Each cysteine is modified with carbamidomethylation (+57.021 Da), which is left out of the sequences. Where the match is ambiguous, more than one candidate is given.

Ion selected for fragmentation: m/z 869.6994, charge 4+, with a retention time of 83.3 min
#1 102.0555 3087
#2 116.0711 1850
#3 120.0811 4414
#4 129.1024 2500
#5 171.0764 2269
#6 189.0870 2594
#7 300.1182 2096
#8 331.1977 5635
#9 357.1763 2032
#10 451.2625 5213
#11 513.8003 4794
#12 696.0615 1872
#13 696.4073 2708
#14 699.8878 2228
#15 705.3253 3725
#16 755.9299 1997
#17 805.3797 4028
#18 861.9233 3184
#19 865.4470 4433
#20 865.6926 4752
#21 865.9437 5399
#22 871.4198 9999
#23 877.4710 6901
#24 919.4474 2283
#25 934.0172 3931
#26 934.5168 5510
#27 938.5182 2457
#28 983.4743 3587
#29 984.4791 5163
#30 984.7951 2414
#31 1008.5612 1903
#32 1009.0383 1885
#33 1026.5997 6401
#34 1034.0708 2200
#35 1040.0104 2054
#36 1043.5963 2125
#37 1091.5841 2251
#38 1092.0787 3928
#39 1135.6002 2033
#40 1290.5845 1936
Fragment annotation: {"y3": 331.20, "y9": 1026.60, "y9²⁺": 513.80, "y13²⁺": 755.93, "y15²⁺": 877.47, "y16²⁺": 934.02, "y18²⁺": 1034.07, "y19²⁺": 1091.58, "b2": 189.09, "b12²⁺": 705.33, "b14²⁺": 805.38, "b15²⁺": 861.92, "b17²⁺": 983.47, "b18²⁺": 1040.01, "y1-H2O": 129.10, "b2-H2O": 171.08, "b3-H2O": 300.12, "p-NH3⁴⁺": 865.45, "internal INE": 357.18, "internal PNLDKK": 696.41, "E immonium": 102.06, "F immonium": 120.08, "p-NH3⁴⁺ iso1": 865.69, "p-NH3⁴⁺ iso2": 865.94, "y16²⁺ iso1": 934.52, "y19²⁺ iso1": 1092.08}
Hits:
  STETFKKEDDLDSLINEILEEPNLDKKPSK [90%]
PTMs: none
Molecular formula: C151H247N37O56
Calculated mass: 3474.7617 Da
Backbone bonds with an ion: 9 of 29
Protein's organism: Homo sapiens
Neutral mass: 3474.768 Da
Stretches of unproven order: S1-T2, E3-L11, S13-L14, N16-E17, L19-E21, P22-K27, P28-K30

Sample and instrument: The biological material was derived from Homo sapiens. The sample: extract: whole proteome; method: triplex SILAC (light/medium/heavy), basic reversed-phase fractionation, Q Exactive; silac mix: light DMSO, medium lenalidomide 1 uM, heavy lenalidomide 10 uM; fraction: 05. For digestion, trypsin was used. Fragmentation used: HCD.